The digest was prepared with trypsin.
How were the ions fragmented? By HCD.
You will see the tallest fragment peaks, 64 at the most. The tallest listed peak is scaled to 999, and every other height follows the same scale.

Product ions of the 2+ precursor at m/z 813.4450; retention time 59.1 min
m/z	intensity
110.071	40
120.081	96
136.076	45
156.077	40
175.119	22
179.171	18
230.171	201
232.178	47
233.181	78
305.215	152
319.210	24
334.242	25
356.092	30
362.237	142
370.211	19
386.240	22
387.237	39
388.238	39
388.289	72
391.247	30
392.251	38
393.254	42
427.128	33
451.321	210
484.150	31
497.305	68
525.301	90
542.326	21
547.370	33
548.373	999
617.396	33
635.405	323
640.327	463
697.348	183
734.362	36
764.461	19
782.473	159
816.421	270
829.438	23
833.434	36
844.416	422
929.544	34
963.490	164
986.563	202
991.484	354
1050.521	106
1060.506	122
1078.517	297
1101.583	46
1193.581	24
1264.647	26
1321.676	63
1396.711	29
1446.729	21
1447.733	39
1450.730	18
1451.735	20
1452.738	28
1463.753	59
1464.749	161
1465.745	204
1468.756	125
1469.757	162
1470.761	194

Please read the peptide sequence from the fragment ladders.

The 2+ precursor at m/z 813.4450 corresponds to a neutral mass of 1624.875 Da.

Start at 19.018 (water plus a proton) and follow the y series from the C-terminus:
y1 451.321: +432.303 = K(+304.21)
y2 548.373: +97.052 = P
y3 635.405: +87.032 = S
y4 782.473: +147.068 = F
y5 929.544: +147.071 = F
y6 986.563: +57.019 = G
y7 1101.583: +115.020 = D
y8 1264.647: +163.064 = Y
Spacing between the final y ion and MH+: 361.24 = G with the terminal +304.21

b ladder, starting at 1.007 for a proton, read from the N-terminus:
b1 362.237: +361.230 = G with the terminal +304.21
b2 525.301: +163.064 = Y
b3 640.327: +115.026 = D
b4 697.348: +57.021 = G
b5 844.416: +147.068 = F
b6 991.484: +147.068 = F
b7 1078.517: +87.033 = S
From: last b ion; to: whole peptide (MH+ - H2O); difference: 529.36 = a gap consistent with K(+304.21) + P

The spectrum is assigned to [TMTpro]-GYDGFFSPK[TMTpro], calculated mass 1624.875 Da.

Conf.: 0.99
What each peak is:
immonium F	120.081
immonium Y	136.076
tag ion	305.215
a1	334.242
b1	362.237
y1	451.321
a2	497.305
b2	525.301
y2	548.373
y3-H2O	617.396
y3	635.405
b3	640.327
b4	697.348
y4-H2O	764.461
y4	782.473
a5	816.421
b5	844.416
y5	929.544
a6	963.490
y6	986.563
b6	991.484
a7	1050.521
b7-H2O	1060.506
b7	1078.517
y7	1101.583
y8	1264.647